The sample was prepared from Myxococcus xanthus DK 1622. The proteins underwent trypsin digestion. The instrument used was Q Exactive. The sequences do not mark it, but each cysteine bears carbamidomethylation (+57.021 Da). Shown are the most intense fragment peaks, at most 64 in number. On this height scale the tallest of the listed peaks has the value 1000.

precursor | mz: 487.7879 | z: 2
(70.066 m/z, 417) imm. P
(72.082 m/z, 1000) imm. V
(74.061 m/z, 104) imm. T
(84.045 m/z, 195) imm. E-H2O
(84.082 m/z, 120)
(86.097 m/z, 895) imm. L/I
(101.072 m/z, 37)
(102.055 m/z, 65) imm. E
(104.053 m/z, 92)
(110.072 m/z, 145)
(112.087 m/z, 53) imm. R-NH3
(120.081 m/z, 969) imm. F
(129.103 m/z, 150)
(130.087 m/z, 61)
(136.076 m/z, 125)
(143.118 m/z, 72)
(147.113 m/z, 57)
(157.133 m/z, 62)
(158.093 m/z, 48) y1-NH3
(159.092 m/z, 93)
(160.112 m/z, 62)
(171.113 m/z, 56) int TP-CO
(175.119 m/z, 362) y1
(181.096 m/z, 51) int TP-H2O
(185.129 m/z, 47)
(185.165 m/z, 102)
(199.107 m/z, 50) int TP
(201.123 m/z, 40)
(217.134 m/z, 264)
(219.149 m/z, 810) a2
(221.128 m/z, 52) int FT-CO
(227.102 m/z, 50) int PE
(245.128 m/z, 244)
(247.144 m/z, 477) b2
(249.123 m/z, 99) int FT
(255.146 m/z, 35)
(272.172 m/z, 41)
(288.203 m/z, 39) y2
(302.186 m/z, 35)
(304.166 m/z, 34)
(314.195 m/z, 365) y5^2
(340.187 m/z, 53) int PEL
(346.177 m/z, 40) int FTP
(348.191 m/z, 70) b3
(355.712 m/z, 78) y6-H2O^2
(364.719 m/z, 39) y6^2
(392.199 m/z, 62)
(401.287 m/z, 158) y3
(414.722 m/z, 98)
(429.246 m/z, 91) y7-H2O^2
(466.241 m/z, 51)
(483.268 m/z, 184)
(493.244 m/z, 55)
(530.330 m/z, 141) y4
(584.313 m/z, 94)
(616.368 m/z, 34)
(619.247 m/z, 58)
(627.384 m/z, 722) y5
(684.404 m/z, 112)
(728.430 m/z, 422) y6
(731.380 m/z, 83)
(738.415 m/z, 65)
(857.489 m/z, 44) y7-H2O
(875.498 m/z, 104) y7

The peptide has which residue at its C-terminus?
Arginine, R.

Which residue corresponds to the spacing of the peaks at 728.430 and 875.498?
Subtraction gives 147.068, which matches the residue mass of phenylalanine (F) (147.068).

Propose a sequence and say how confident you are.
VFTPELLR
Probability correct: 0.99

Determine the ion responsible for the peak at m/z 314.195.
m/z: 314.195 | Ion: y5^2 | Description: the last 5 residues (PELLR), charge 2+

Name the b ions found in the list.
b2 and b3.

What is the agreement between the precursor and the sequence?
The mass error is +1.6 ppm, as the calculated m/z is 487.7871.